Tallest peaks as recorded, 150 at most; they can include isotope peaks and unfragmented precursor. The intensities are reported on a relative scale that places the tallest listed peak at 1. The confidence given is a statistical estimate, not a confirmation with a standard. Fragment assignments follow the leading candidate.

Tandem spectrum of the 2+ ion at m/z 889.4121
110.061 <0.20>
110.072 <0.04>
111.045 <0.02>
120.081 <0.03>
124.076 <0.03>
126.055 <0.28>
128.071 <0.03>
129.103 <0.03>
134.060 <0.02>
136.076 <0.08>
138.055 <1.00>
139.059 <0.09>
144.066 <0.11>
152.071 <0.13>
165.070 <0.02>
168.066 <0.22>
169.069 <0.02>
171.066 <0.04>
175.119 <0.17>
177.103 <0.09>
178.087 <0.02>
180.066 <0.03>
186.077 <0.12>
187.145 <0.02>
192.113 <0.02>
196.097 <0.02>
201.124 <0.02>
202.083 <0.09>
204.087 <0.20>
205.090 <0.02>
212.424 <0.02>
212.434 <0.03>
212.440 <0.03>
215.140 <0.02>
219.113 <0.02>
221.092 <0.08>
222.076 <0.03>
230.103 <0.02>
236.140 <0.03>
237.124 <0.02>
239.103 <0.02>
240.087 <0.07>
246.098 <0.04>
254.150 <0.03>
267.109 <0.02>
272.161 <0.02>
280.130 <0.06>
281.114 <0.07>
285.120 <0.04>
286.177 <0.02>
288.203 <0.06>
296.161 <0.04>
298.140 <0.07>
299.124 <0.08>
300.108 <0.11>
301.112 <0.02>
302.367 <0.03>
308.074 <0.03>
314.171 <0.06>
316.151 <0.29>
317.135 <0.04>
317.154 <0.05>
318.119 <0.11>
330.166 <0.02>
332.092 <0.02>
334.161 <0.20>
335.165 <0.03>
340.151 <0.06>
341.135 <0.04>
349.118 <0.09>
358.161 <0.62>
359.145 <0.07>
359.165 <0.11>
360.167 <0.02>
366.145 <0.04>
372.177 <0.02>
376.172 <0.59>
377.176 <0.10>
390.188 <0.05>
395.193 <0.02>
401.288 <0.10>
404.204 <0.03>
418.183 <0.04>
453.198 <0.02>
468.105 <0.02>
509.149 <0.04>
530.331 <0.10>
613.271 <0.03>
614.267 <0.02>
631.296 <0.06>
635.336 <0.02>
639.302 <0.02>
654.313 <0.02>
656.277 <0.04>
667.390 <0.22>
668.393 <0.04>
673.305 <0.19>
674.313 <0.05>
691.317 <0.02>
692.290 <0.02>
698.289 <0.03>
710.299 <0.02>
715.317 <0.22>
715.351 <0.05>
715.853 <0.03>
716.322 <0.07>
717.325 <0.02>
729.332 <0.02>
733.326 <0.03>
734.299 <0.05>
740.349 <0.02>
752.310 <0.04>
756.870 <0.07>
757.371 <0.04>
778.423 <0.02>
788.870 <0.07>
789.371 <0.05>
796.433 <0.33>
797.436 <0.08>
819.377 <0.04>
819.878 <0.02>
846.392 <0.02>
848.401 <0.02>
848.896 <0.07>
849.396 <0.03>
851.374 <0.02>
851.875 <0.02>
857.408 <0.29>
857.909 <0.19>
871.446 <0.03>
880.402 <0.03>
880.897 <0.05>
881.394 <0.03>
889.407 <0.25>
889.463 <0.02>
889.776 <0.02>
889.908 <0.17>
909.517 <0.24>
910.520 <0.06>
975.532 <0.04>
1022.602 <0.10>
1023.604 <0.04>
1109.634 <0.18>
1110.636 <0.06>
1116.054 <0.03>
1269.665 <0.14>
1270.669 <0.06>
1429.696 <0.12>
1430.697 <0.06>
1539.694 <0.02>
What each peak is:
mz,ion
175.119,y1
288.203,y2
401.288,y3
530.331,y4
667.390,y5
796.433,y6
909.517,y7
1022.602,y8
1109.634,y9
1269.665,y10
635.336,y10++
1429.696,y11
715.351,y11++
788.870,y12++
202.083,b2
349.118,b3
509.149,b4
778.423,y6-H2O
756.870,y12-CH4SO++
285.120,b3-CH4SO
332.092,b3-NH3
1539.694,b13-CH4SO
857.408,prec-CH4SO++
880.402,prec-H2O++
880.897,prec-NH3++
889.407,prec++
468.105,int(M[Oxidation]C[Carbamidomethyl]C[Carbamidomethyl])
110.072,imm(H)
668.393,y5 M+1
715.853,y11++ M+1
757.371,y12-CH4SO++ M+1
789.371,y12++ M+1
797.436,y6 M+1
857.909,prec-CH4SO++ M+1
881.394,prec-NH3++ M+1
889.908,prec++ M+1
910.520,y7 M+1
1023.604,y8 M+1
1110.636,y9 M+1
1270.669,y10 M+1
1430.697,y11 M+1
Best hit: SNM[Oxidation]C[Carbamidomethyl]C[Carbamidomethyl]SLIEHELIR, secure, 99%
Modified residues: oxidation on M3, carbamidomethylation on C4 and carbamidomethylation on C5; Molecular formula: C71H120N22O25S3; Theoretical neutral mass: 1776.7957 Da; Precursor error: +7.8 ppm; Intensity explained: 33%; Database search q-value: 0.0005; Protein: Large ribosomal subunit protein bL17 (rplQ, Q5ZYL7); Residues: 22-35; Precursor neutral mass: 1776.810 Da; Stretches of unproven order: S1-N2

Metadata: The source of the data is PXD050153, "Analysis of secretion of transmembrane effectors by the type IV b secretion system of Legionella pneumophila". The material is from Legionella pneumophila. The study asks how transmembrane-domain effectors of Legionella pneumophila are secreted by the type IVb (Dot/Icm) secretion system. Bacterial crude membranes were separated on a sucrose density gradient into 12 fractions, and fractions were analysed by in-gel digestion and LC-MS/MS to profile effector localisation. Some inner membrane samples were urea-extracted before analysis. The protease here was trypsin. Note that the data were acquired on Q Exactive with HCD fragmentation.